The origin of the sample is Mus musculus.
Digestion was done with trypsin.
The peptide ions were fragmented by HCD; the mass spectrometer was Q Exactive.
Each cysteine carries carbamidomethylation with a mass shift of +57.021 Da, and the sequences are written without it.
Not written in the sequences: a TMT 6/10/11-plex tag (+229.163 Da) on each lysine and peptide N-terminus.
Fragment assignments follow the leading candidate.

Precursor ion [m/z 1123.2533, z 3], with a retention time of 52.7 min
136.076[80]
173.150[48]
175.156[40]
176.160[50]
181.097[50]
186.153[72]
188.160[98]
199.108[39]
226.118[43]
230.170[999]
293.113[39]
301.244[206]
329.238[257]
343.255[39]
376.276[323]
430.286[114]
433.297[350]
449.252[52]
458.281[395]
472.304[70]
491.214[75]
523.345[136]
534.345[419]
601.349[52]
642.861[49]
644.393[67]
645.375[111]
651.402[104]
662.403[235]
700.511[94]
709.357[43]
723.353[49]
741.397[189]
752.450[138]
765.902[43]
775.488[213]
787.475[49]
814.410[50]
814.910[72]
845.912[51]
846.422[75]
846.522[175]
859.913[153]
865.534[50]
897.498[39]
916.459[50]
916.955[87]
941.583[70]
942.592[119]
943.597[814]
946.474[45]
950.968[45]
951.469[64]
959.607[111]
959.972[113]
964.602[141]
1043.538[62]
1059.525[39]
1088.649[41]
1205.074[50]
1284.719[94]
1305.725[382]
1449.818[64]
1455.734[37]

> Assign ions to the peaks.
y1 +K (376.276), y2 +G (433.297), y3 +T (534.345), y4 +Q (662.403), y5 +L (775.488), y6 +A (846.522), y7 +L (959.607), y8 +E (1088.649), y11 +PTY (1449.818), y23++ (1455.734), b1 +V (329.238), b2 +E (458.281), b5 +PAD (741.397), b6 +R (897.498), b6++ (449.252), b10++ (723.353), b12++ +LC (859.913), b13++ +L (916.459), b14++ +S (959.972), b18++ (1205.074), y4-H2O (644.393), y4-NH3 (645.375), b7-NH3 (1043.538), b14-H2O++ (950.968), a1 (301.244), a2 (430.286), internal PT-H2O (181.097), internal PT (199.108), internal PQ (226.118), internal YE (293.113), internal PTYE (491.214), imm Y (136.076), intact tag (230.170), b13++ M+1 (916.955), b14-H2O++ M+1 (951.469)

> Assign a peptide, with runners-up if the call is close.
{"VEPADRYPQCLCLSPTYELALQTGK": 0.99}

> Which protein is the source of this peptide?
ATP-dependent RNA helicase DDX19A (Ddx19a, Q61655), residues 155 to 179.

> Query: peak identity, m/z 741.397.
That's b5 at m/z 741.397, in other words the first 5 residues (VEPAD), charge 1+.